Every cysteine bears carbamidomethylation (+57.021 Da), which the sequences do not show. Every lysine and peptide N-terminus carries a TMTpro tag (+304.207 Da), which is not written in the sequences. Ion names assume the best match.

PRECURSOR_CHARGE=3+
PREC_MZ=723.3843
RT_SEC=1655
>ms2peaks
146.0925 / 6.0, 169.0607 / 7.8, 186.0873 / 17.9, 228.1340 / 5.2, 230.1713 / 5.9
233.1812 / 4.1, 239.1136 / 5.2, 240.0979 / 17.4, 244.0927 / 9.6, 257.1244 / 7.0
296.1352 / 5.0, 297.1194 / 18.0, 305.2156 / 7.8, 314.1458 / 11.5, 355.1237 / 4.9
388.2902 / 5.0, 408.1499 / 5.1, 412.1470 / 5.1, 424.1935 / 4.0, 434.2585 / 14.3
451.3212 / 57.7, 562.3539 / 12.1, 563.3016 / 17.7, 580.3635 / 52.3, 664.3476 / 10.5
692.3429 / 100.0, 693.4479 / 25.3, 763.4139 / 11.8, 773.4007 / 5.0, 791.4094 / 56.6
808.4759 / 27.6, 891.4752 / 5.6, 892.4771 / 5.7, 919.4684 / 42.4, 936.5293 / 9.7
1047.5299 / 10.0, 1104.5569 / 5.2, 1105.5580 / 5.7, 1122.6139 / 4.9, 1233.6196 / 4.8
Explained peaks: int. QG at 186.0873; int. VQ at 228.1340; int. QD at 244.0927; int. QQ at 257.1244; intact tag at 305.2156; int. QQG at 314.1458; b1 at 434.2585; y1 at 451.3212; y2-H2O at 562.3539; b2 at 563.3016; y2 at 580.3635; a3 at 664.3476; b3 at 692.3429; y3 at 693.4479; a4 at 763.4139; b4-H2O at 773.4007; b4 at 791.4094; y4 at 808.4759; a5 at 891.4752; a5 isotope at 892.4771; b5 at 919.4684; y5 at 936.5293; b6 at 1047.5299; b7 at 1104.5569; b7 isotope at 1105.5580
Call: EEEVQQGQQDLEK
Est. probability: 99%
Elemental formula: C79[13C]14H152N20[15N]4O34
Explained intensity: 84%
Backbone bonds with an ion: 12 of 12
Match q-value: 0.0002
Organism: Homo sapiens

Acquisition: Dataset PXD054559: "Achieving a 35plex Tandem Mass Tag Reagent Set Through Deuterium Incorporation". Organism of origin: Homo sapiens. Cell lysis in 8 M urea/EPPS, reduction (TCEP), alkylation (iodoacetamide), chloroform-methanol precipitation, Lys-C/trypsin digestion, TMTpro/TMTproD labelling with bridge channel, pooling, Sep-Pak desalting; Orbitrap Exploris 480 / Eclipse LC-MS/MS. Recorded for this sample: material: cells. Cleavage enzyme: trypsin. MS/MS fragmentation: HCD.